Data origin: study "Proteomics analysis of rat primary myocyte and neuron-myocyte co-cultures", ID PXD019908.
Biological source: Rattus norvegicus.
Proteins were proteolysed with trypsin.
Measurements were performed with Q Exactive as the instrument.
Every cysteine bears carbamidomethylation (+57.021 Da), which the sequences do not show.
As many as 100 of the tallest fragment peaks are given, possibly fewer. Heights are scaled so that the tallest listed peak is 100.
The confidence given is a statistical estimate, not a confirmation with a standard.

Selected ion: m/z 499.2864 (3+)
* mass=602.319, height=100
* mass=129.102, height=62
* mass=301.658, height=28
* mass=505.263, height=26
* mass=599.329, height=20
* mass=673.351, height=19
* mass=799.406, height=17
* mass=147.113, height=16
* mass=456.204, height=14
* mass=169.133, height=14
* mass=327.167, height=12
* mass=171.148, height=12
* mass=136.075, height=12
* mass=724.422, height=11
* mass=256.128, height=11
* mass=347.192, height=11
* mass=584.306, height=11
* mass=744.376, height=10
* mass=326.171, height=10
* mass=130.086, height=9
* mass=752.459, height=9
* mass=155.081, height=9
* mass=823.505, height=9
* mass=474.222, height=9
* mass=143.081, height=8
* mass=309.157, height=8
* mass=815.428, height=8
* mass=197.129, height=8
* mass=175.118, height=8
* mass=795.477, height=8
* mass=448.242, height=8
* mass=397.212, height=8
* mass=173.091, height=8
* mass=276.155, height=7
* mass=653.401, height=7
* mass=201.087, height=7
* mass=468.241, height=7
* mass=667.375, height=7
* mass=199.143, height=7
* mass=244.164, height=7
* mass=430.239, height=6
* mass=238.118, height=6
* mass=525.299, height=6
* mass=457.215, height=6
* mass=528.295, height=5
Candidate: VKKPVEAAAPGTAEK
Confidence: secure, 99%
PTMs: none; Precursor error: -2.2 ppm; Protein match: Serpin H1 (Serpinh1, P29457); Position in protein: 20-34; Neutral mass: 1494.837 Da; Termini: one end was not made by the enzyme; Order not fixed by the main ion series: V1-E6
Interpreted peaks: 129.10 is y1-18, 130.09 is y1-17, 143.08 is internal AA, 147.11 is y1, 155.08 is internal PG, 169.13 is internal PV-28, 173.09 is internal TA, 197.13 is internal PV, 201.09 is internal EA, 238.12 is internal PGT-18, 256.13 is internal PGT, 276.16 is y2, 301.66 is y6^2, 326.17 is internal PVE, 327.17 is internal APGT, 347.19 is y3, 448.24 is y4, 505.26 is y5, 584.31 is y6-18, 602.32 is y6, 673.35 is y7, 744.38 is y8, 752.46 is b7, 815.43 is y9, 823.51 is b8